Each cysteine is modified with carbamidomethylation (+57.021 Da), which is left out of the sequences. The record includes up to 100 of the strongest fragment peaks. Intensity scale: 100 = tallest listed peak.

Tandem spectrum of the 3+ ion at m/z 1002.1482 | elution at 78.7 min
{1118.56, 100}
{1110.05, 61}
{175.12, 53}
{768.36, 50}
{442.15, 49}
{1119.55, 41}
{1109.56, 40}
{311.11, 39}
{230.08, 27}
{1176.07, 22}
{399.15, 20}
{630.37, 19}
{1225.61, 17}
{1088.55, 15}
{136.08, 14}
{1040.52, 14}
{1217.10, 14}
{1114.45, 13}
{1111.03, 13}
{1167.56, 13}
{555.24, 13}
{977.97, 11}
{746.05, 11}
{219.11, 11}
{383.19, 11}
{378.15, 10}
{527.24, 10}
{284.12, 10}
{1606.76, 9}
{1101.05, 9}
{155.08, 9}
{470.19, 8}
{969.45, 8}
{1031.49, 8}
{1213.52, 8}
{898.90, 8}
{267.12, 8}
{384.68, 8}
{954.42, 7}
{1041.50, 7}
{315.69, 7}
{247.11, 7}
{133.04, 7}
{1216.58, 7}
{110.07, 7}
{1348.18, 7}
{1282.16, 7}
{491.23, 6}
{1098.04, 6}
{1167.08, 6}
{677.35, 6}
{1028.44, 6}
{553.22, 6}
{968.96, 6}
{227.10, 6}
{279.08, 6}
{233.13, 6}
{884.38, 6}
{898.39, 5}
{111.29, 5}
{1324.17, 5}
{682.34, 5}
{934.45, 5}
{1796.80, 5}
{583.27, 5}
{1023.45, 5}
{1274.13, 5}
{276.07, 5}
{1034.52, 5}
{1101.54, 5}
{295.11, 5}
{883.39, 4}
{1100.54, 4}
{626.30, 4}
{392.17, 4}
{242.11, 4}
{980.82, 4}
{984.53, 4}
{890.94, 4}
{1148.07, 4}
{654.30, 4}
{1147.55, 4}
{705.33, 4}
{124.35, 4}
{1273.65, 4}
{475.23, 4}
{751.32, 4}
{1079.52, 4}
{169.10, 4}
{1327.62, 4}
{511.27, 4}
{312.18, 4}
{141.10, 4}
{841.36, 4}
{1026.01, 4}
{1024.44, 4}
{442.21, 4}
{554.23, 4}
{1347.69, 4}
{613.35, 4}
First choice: YM(+15.99)MIVDPAISSSGPAGSYRPYDEGLRR
Chance of being right: 55%
Other contenders: YMM(+15.99)IVDPAISSSGPAGSYRPYDEGLRR, 35%
The site of the modification is ambiguous.
Protein: Lysosomal alpha-glucosidase (GAA, P10253)
Precursor neutral mass: 3003.423 Da
Annotation for the leading candidate: immonium Y at 136.08, internal PA-CO at 141.10, internal GP at 155.08, internal PA at 169.10, y(1) at 175.12, internal SGP at 242.11, b(2)-CH4SO at 247.11, internal M(+15.99)M at 279.08, internal DPA at 284.12, b(2) at 311.11, y(5)++ at 315.69, internal VDPA at 383.19, internal M(+15.99)MI at 392.17, b(3) at 442.15, b(4)-CH4SO at 491.23, a(4) at 527.24, b(4) at 555.24, y(5)-NH3 at 613.35, a(5) at 626.30, y(5) at 630.37, b(5) at 654.30, b(6)-CH4SO at 705.33, b(6)-H2O at 751.32, y(16)++ at 890.94, y(17)++ at 934.45, y(18)-H2O++ at 968.96, y(18)-NH3++ at 969.45, y(18)++ at 977.97, parent-CH4SO+++ at 980.82, y(19)-NH3++ at 1026.01, y(19)++ at 1034.52, y(21)-H2O++ at 1109.56, y(21)-NH3++ at 1110.05, y(21)++ at 1118.56, y(22)-H2O++ at 1167.08, y(22)-NH3++ at 1167.56, y(22)++ at 1176.07, y(23)-NH3++ at 1217.10, y(23)++ at 1225.61, y(24)-NH3++ at 1273.65, y(24)++ at 1282.16

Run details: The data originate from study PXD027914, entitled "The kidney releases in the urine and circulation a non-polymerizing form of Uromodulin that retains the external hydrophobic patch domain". organism=Homo sapiens. The sample: material: urine; method: Orbitrap Exploris 480, FAIMS 3 compensation voltages, 180 min gradient. Peptides were generated by digestion with trypsin. Peptides were fragmented with HCD.